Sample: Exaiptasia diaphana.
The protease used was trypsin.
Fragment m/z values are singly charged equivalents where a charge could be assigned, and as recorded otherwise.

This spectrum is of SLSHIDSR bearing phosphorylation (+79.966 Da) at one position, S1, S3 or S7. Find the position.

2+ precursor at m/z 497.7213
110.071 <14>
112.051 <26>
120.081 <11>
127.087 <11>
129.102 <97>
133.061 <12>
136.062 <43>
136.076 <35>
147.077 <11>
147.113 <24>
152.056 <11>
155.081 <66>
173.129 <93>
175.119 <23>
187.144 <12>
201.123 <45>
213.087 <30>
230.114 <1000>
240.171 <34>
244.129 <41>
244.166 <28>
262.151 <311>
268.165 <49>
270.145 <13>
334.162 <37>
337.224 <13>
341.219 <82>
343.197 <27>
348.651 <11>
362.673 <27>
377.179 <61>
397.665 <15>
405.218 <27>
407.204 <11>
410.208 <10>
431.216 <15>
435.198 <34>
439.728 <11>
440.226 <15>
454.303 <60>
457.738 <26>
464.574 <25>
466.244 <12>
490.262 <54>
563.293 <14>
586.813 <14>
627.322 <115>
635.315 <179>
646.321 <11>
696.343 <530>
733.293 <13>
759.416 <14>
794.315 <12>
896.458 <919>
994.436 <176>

On the basis of b2 at 201.123, y6²⁺ at 397.665 and y6 at 794.315, the site that fits is S3, not S1. The fragment evidence, y2 at 262.151, y3 at 377.179 and y5 at 627.322, agrees with S3 but not with S7. The site is S3: SLS[+79.9663]HIDSR.

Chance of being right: 0.99
Marked peaks:
- 175.119: y1 +R
- 262.151: y2 +S
- 377.179: y3 +D
- 490.262: y4 +I
- 627.322: y5 +H
- 794.315: y6 +S[+79.9663]
- 397.665: y6²⁺
- 201.123: b2 +SL
- 733.293: b6
- 696.343: y6-H3PO4
- 405.218: y7-H3PO4²⁺
- 270.145: b3-H3PO4
- 407.204: b4-H3PO4
- 635.315: b6-H3PO4
- 173.129: a2
- 994.436: precursor
- 110.071: imm. H